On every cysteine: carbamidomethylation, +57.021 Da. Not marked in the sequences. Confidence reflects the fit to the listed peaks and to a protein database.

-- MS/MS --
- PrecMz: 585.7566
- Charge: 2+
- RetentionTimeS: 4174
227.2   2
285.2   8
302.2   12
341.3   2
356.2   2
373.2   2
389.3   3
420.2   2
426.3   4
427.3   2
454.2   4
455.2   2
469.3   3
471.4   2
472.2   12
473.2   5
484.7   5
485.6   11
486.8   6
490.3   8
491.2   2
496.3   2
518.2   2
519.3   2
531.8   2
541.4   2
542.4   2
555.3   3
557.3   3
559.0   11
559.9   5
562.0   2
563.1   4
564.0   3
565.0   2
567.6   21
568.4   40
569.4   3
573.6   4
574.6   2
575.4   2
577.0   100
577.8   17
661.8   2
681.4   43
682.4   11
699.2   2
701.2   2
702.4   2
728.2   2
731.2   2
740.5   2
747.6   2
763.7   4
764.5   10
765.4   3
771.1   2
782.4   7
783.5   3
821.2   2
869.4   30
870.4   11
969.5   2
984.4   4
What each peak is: 227.2 is y2, 356.2 is y3, 469.3 is y4, 681.4 is y6, 782.4 is y7, 869.4 is y8, 984.4 is y9, 302.2 is b2, 389.3 is b3, 490.3 is b4, 764.5 is y7-H2O, 472.2 is b4-H2O, 577.0 is prec-H2O²⁺, 491.2 is b4 13C, 682.4 is y6 13C, 765.4 is y7-H2O 13C, 783.5 is y7 13C, 870.4 is y8 13C
Shortlist:
1. WDSTPDLEAH - very strong, 99%
Modified residues: none
Molecular formula: C51H71N13O19
Theoretical neutral mass: 1169.4989 Da
Precursor mass error: -0.2 ppm
Intensity explained: 56%
Precursor neutral mass: 1169.499 Da
Residues the ladder does not order: P5-D6, A9-H10

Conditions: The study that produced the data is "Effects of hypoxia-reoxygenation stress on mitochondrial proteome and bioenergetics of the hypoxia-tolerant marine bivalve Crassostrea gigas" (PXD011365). Sample species: Magallana gigas. Gill mitochondria isolated; total proteins separated by 1D PAGE and in-gel trypsin digested (LTQ Orbitrap Classic), or phosphoproteins enriched with Pro-Q Diamond, short 1D PAGE cleanup, in-gel digestion, StageTips; C18 nanoLC, data-dependent CID MS/MS on LTQ Orbitrap Velos. Cleaved with trypsin. Fragmentation method: CID. Fragment masses are of low resolution, good to about 0.5 m/z.